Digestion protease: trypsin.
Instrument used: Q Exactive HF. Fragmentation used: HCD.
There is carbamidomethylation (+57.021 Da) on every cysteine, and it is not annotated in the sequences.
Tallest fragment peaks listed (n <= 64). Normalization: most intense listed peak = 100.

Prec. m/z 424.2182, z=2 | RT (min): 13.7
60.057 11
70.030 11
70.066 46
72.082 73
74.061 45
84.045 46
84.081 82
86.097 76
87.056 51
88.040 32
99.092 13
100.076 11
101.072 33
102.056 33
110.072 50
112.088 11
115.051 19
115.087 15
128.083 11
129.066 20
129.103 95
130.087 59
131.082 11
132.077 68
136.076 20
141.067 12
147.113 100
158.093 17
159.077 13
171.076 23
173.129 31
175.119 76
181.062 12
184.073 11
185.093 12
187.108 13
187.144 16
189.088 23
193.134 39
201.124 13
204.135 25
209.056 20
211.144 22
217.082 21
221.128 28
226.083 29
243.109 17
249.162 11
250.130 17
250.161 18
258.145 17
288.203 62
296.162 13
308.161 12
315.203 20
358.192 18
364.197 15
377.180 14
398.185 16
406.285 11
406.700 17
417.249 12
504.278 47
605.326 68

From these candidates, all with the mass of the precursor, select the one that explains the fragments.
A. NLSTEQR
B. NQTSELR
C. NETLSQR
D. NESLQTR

The peptide is NQTSELR (B).

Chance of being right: 95%
Ions assigned:
- 74.061: Imm-T
- 84.045: Imm-E-H2O
- 86.097: Imm-L/I
- 87.056: a1
- 101.072: Imm-Q
- 102.056: Imm-E
- 112.088: Imm-R-NH3
- 158.093: y1-NH3
- 175.119: y1
- 226.083: b2-NH3
- 243.109: b2
- 288.203: y2
- 358.192: y6-H2O(2+)
- 417.249: y3
- 504.278: y4
- 605.326: y5